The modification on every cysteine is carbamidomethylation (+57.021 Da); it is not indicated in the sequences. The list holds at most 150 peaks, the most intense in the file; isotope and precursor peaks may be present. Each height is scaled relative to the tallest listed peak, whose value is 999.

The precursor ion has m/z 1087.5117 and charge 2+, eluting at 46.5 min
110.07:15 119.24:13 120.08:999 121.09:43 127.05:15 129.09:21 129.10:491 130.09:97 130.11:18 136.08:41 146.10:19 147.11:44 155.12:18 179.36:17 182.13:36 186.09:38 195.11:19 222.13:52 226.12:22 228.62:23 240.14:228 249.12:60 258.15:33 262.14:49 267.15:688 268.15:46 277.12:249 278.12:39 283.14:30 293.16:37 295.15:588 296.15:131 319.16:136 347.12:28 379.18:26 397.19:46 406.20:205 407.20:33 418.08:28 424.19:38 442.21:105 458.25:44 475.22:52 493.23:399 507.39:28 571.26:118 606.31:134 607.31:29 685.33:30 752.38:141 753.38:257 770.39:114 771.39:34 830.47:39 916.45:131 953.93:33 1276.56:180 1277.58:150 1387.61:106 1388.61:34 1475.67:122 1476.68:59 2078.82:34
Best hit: [+43.0058]-EEQLRAQGSTDYFLSSGDK [99%]
PTMs: carbamylation on the N-terminus; Elemental formula: C91H140N26O36; Calculated mass: 2172.9924 Da; Matched intensity: 57%; Cleavages seen: 11 of 18; Protein: Phytanoyl-CoA dioxygenase domain-containing protein 1 (PHYHD1, Q5SRE7); Position in protein: 58-76; Measured neutral mass: 2173.009 Da; Order not fixed by the main ion series: E1-R5, G8-D11
Marked peaks: 120.08 imm. F, 121.09 imm. F 13C, 129.10 y1-H2O, 130.09 y1-NH3, 130.11 y1-H2O 13C, 136.08 imm. Y, 147.11 y1, 262.14 y2, 319.16 y3, 347.12 int(SSGD), 406.20 y4, 407.20 y4 13C, 475.22 y5-H2O, 493.23 y5, 606.31 y6, 607.31 y6 13C, 752.38 b6-H2O, 753.38 y7, 770.39 b6, 916.45 y8, 1276.56 y12, 1277.58 y12 13C, 1387.61 y13-NH3, 1388.61 y13-NH3 13C, 1475.67 y14, 1476.68 y14 13C

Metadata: Origin (species): Homo sapiens. Spectra were acquired by HCD fragmentation.